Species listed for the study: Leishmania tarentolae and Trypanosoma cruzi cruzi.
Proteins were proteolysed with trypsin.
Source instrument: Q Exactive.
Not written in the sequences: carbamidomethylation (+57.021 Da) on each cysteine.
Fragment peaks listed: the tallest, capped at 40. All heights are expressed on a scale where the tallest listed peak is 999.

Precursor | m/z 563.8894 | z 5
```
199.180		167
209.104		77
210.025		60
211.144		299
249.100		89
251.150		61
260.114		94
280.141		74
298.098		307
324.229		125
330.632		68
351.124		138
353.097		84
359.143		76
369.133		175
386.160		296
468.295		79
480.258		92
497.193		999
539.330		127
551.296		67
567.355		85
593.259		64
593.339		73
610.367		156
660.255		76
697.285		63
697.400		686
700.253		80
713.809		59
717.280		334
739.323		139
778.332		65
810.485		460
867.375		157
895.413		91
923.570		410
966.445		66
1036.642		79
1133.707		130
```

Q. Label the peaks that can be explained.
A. 497.193 = b(4) | 697.400 = y(7) | 810.485 = y(8) | 923.570 = y(9) | 717.280 = b(6) | 298.098 = b(2) | 211.144 = int PL | 369.133 = b(3) | 610.367 = y(6) | 351.124 = b(3)-H2O | 1133.707 = y(11) | 539.330 = y(5) | 324.229 = int PLL | 249.100 = b(4)²⁺ | 567.355 = y(11)²⁺ | 700.253 = b(6)-NH3 | 468.295 = y(4) | 1036.642 = y(10) | 209.104 = int AH | 660.255 = b(5) | 359.143 = b(6)²⁺ | 280.141 = int AHA | 593.339 = y(6)-NH3 | 330.632 = b(5)²⁺ | 251.150 = int HL | 713.809 = b(13)²⁺

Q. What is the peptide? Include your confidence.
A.
* HCAQYGVEMAHAAQQPLLLSAAHLAK (99%)

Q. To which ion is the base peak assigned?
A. The m/z 497.193 peak is b(4), meaning the first 4 residues (HCAQ), charge 1+.